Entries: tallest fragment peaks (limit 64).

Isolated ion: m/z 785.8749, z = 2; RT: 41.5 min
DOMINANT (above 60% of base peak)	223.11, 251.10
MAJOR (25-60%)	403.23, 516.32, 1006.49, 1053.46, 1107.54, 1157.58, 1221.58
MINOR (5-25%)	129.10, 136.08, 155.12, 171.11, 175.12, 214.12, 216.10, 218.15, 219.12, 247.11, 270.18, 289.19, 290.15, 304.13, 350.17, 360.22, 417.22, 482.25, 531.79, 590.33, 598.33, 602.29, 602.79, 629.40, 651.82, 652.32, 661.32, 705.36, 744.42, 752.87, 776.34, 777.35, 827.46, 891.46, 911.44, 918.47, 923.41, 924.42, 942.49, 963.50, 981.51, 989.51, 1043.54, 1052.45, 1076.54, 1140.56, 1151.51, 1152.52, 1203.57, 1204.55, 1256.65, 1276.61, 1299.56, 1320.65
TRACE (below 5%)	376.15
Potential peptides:
  SYVNTDM[+15.9949]DIILDR (confidence 99%)
Mods: oxidation on M7
Calculated monoisotopic mass: 1569.7345 Da
Matched intensity: 67%
Cleavages seen: 11 of 12
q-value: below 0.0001
Source protein: ABC-type transporter, periplasmic component: NitT family (H16_A0359, Q0KER1)
Species: Cupriavidus necator
Observed mass: 1569.735 Da
Residues whose order the peaks leave open: S1-Y2
Fragment annotation: 136.08 is imm Y | 175.12 is y1 | 214.12 is int VN | 216.10 is int NT | 223.11 is a2 | 251.10 is b2 | 290.15 is y2 | 350.17 is b3 | 376.15 is int M[+15.9949]DI | 403.23 is y3 | 516.32 is y4 | 602.29 is y10-H2O 2+ | 602.79 is y10-NH3 2+ | 629.40 is y5 | 651.82 is y11-H2O 2+ | 652.32 is y11-NH3 2+ | 744.42 is y6 | 827.46 is y7-CH4SO | 891.46 is y7 | 942.49 is y8-CH4SO | 1006.49 is y8 | 1043.54 is y9-CH4SO | 1107.54 is y9 | 1157.58 is y10-CH4SO | 1203.57 is y10-H2O | 1204.55 is y10-NH3 | 1221.58 is y10 | 1256.65 is y11-CH4SO | 1320.65 is y11
Likely co-fragmented peptide: IGVM[+15.9949]VEFDGDEAAAK (2+), giving 171.11 is b2 | 218.15 is y2 | 270.18 is b3 | 289.19 is y3 | 360.22 is y4 | 417.22 is b4 | 661.32 is y7 | 776.34 is y8 | 923.41 is y9 | 1052.45 is y10

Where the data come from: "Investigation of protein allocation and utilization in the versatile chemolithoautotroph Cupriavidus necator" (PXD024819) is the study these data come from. The sample was obtained from Cupriavidus necator H16. Sample details: strain: H16 (DSM 428); genome: GCA_000009285.2; material: whole cells; setting: chemostat steady state; medium: minimal medium, ammonium limitation (fructose carbon source); dilution rate: 0.25 per hour. Digestion protease: trypsin. Fragment spectra were generated by HCD and measured on Q Exactive HF.